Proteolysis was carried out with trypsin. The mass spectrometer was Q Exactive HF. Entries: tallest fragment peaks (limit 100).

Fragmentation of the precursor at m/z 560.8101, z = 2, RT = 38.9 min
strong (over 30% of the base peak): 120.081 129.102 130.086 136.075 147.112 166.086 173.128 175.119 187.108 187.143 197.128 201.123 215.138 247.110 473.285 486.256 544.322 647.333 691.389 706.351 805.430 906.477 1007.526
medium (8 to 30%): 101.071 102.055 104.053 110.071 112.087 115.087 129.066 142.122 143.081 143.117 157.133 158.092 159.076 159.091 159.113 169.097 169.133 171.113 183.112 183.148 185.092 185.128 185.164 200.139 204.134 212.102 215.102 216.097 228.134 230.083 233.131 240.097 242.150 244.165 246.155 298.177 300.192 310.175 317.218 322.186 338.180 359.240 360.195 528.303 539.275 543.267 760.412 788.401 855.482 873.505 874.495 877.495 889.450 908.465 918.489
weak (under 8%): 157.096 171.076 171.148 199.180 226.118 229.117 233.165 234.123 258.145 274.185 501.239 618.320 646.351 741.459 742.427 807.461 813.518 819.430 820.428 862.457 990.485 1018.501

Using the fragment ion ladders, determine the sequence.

Precursor neutral mass is 1119.606 Da (m/z 560.8101, charge state 2+).

y series read C-terminus first; origin at water plus a proton (19.018):
y1 175.119: +156.101 = R
y2 246.155: +71.036 = A
y3 359.240: +113.085 = L/I
y4 473.285: +114.045 = N
y5 544.322: +71.037 = A
y6 691.389: +147.067 = F
y7 805.430: +114.041 = N
y8 906.477: +101.047 = T
y9 1007.526: +101.049 = T
From the last y ion up to MH+: 113.09 = L/I

For the matched peptide, ITTNFANLAR, the calculated mass is 1119.604 Da. The ladders do not distinguish L from I.

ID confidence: 99%
What each peak is: immonium R-NH3 = 112.087, immonium F = 120.081, y(1)-NH3 = 158.092, y(1) = 175.119, a(2) = 187.143, b(2)-H2O = 197.128, b(2) = 215.138, y(2) = 246.155, b(3)-H2O = 298.177, y(3) = 359.240, y(4) = 473.285, y(5) = 544.322, y(6) = 691.389, y(7)-NH3 = 788.401, y(7) = 805.430, y(8)-NH3 = 889.450, y(8) = 906.477, y(9) = 1007.526